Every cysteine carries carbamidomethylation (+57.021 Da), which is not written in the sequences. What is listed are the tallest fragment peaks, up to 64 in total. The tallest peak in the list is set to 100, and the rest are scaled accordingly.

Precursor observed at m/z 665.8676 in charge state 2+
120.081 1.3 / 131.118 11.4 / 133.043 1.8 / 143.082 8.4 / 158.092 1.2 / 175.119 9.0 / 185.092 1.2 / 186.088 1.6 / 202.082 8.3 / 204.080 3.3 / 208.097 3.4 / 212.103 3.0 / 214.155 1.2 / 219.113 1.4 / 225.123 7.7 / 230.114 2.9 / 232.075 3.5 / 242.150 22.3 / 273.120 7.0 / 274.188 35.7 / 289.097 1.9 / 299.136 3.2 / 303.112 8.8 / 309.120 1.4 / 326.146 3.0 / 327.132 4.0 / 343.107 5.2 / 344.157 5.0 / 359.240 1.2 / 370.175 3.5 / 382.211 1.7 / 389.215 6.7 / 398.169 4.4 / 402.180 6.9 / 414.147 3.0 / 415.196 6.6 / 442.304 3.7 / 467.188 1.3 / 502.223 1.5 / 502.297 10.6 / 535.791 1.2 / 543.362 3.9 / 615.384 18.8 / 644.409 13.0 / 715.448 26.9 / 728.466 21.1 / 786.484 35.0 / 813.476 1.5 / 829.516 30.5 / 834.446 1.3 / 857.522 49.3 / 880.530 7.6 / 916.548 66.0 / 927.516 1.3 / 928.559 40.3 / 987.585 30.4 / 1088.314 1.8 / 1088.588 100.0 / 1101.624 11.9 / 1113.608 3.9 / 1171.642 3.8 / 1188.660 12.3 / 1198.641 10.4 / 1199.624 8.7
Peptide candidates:
1. AASNASTLIIDVR (99%)
Modifications: none; Formula: C56H99N17O20; Bonds covered: 11 of 12; Protein match: Thiosulfate sulfurtransferase, mitochondrial (LOC113500775, A0A7E5W9V7); Taxon: Trichoplusia ni
Fragment matches:
143.082 → b2
158.092 → y1-NH3
175.119 → y1
186.088 → internal-NA
202.082 → internal-SN
212.103 → b3-H2O
230.114 → b3
273.120 → internal-ASN
274.188 → y2
326.146 → b4-H2O
327.132 → b4-NH3
344.157 → b4
389.215 → y3
398.169 → b5-NH3
415.196 → b5
502.223 → b6
502.297 → y4
615.384 → y5
728.466 → y6
829.516 → y7
916.548 → y8
987.585 → y9
1101.624 → y10
1171.642 → y11-NH3
1188.660 → y11

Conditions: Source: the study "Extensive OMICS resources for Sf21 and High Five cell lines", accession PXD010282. Organisms in this study: Spodoptera frugiperda and Trichoplusia ni. Experimental condition: strain: High Five; material: cells; extract: tryptic peptides, high pH reversed-phase prefractionated; method: MaxQuant Andromeda peak list, HCD FTMS. Proteins were subjected to digestion with trypsin. Fragment m/z values are singly charged equivalents where a charge could be assigned, and as recorded otherwise.